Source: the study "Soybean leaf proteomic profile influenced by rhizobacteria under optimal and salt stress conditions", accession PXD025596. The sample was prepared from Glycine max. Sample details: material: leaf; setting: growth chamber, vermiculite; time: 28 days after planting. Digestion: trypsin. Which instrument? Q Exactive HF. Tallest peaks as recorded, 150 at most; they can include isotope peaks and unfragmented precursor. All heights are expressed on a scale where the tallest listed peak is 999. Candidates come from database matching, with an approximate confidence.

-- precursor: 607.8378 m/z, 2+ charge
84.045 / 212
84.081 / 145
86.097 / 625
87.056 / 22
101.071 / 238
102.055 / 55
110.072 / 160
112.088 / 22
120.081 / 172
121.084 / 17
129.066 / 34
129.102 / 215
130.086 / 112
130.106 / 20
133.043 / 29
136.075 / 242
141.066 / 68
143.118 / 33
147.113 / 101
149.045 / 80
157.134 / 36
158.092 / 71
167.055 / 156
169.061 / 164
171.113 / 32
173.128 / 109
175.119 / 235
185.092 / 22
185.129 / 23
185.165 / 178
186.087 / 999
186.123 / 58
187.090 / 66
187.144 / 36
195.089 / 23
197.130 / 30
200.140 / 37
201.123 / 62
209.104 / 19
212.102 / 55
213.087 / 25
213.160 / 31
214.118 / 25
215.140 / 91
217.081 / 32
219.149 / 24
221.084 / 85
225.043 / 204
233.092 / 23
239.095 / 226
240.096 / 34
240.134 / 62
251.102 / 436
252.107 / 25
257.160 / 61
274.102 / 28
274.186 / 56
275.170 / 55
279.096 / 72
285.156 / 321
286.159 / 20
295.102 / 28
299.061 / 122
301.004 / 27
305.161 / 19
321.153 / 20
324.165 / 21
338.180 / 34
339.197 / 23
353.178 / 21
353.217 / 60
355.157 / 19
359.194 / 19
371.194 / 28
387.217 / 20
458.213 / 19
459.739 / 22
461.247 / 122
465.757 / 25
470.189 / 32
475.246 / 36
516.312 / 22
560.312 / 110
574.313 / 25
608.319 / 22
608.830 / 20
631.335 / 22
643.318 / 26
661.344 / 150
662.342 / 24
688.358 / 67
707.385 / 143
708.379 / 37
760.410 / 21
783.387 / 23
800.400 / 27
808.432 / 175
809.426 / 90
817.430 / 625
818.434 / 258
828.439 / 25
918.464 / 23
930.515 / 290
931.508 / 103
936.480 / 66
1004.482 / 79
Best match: ANVIGVSVHYR
Posterior probability: 99%
Intensity explained: 49% | Observed mass: 1213.661 Da
Peak annotations: 86.097 imm. L/I, 87.056 imm. N, 110.072 imm. H, 112.088 imm. R-NH3, 136.075 imm. Y, 143.118 int IG-CO, 158.092 a2, 169.061 b2-NH3, 171.113 int IG, 175.119 y1, 185.165 int VI-CO, 186.087 b2, 186.123 int NV-CO, 187.090 b2 M+1, 213.160 int VI, 214.118 int NV, 257.160 a3, 285.156 b3, 286.159 b3 M+1, 321.153 y2-NH3, 324.165 int SVH, 338.180 y2, 458.213 y3-NH3, 465.757 y8++, 475.246 y3, 574.313 y4, 661.344 y5, 662.342 y5 M+1, 760.410 y6, 800.400 y7-NH3, 817.430 y7, 818.434 y7 M+1, 930.515 y8